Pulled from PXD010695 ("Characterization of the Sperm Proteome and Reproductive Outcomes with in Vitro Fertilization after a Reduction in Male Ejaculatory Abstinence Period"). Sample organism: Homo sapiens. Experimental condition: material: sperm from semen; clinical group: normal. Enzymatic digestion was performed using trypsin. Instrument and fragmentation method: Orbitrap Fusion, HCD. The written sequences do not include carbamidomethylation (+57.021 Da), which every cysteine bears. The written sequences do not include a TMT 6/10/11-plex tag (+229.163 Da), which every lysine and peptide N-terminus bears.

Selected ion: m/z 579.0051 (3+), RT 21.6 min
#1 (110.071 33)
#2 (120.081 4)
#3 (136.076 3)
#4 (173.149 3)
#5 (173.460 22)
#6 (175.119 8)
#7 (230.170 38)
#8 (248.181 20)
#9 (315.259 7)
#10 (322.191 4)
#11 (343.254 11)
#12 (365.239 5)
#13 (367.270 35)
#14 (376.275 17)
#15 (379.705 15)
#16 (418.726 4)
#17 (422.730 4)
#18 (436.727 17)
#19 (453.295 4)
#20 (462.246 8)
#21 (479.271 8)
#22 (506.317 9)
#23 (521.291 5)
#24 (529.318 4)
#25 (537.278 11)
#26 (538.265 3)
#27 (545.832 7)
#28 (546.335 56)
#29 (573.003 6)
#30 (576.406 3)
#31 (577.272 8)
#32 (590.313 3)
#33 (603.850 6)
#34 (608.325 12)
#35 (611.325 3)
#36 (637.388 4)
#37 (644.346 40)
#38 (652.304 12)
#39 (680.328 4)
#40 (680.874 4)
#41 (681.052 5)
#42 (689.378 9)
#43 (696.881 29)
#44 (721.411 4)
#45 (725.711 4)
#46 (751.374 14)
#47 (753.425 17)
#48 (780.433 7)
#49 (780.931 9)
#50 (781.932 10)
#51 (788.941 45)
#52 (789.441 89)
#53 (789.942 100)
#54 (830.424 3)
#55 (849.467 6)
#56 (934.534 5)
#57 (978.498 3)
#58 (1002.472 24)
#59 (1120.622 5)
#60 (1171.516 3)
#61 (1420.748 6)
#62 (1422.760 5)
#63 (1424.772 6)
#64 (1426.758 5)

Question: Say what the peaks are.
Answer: 230.170 intact tag, 315.259 a1, 343.254 b1, 367.270 y2++, 376.275 y1, 453.295 y4++, 529.318 b3, 546.335 y5++, 573.003 p-H2O+++, 603.850 y6++, 644.346 b4, 696.881 y8++, 830.424 b5, 1002.472 b7

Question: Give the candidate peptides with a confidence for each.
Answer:
- IGEDWGDKK | 0.99
Further peaks fit a co-eluting peptide: YLHDNIVDYAQR, charge 3, m/z 579.31; its peaks: 175.119 y1, 506.317 b2, 537.278 y4, 652.304 y5, 751.374 y6, 978.498 y8